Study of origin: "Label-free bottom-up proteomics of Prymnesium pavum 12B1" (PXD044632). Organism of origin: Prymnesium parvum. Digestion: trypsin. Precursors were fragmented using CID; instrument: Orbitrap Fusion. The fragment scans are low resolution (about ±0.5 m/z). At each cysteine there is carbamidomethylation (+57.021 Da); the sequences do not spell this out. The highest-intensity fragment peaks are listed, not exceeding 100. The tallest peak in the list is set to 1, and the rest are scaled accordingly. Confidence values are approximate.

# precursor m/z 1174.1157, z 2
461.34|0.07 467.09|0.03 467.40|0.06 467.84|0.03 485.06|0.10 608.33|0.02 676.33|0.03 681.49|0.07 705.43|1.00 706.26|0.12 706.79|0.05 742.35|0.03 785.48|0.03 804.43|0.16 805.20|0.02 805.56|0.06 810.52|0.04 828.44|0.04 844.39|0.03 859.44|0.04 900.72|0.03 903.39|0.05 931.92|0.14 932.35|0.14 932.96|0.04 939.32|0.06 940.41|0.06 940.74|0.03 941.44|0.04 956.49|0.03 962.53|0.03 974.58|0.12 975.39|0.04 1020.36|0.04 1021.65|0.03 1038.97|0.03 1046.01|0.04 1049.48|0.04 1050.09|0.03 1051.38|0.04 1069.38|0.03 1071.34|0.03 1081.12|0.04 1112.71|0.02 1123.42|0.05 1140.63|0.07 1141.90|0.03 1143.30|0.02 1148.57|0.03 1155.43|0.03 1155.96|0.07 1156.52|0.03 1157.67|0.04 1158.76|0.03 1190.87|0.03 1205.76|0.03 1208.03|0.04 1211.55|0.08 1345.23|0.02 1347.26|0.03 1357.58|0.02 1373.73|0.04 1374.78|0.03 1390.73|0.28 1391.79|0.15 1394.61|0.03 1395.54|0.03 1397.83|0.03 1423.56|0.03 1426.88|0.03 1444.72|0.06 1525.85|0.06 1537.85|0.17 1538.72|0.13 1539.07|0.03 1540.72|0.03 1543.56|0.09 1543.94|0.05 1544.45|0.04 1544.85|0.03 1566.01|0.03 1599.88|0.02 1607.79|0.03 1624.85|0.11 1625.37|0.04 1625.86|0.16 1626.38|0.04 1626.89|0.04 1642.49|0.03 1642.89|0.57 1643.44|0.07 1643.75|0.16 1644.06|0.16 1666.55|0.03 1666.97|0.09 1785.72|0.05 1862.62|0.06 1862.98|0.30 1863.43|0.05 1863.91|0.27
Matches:
1. VVNTAPVEFPM(+15.99)TAAVVPFTVNK [99%]
Modified residues: oxidation on M11
Calculated monoisotopic mass: 2346.2294 Da
Share of listed intensity explained: 54%
Taxon: Prymnesium parvum
Observed mass: 2346.217 Da
Order not fixed by the main ion series: V1-A5, P6-V7, P10-A13, T19-K22
Annotated peaks: y4 (461.34), y5 +F (608.33), y6 +P (705.43), y7 +V (804.43), y9 +AV (974.58), y13 (1390.73), y14 +F (1537.85), y15 +E (1666.97), y17 +PV (1862.98), y17²⁺ (932.35), b7 (681.49), b8 +E (810.52), b14 (1444.72), b15 +V (1543.94), b16 +V (1642.89), y9-H2O (956.49), b5-H2O (467.40), b9-NH3 (940.41), b15-H2O (1525.85), b16-H2O (1624.85), b16-NH3 (1625.86), y6+i (706.26), y9+i (975.39), y13+i (1391.79), y14+i (1538.72)